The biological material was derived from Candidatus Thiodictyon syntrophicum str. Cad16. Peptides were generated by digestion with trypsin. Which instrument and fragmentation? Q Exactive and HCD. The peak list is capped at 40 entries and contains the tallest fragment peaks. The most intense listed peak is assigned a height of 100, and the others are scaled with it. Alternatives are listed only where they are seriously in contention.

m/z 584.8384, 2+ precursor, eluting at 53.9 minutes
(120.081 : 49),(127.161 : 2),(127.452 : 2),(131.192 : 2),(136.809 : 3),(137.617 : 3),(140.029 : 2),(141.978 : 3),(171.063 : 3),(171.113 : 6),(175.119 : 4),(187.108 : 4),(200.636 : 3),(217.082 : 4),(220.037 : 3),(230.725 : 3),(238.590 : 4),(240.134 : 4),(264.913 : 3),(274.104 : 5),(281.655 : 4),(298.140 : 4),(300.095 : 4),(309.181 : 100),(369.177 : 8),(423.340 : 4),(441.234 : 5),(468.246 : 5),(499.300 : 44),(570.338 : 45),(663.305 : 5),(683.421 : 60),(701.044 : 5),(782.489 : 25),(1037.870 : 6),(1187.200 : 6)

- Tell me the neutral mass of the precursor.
  Computed: 1167.662 Da. Method: (m/z − 1.00728) × 2.

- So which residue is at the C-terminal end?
  Arginine (R).

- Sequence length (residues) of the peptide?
  11 residues in total.

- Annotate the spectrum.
  683.421 y6 | 570.338 y5 | 499.300 y4 | 782.489 y7 | 369.177 b4-H2O | 171.113 b2 | 274.104 GSE internal | 468.246 b5-H2O | 240.134 b3-H2O | 175.119 y1 | 217.082 SE internal

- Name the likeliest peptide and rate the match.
  LGSEVLAPLNR [very strong, 99%]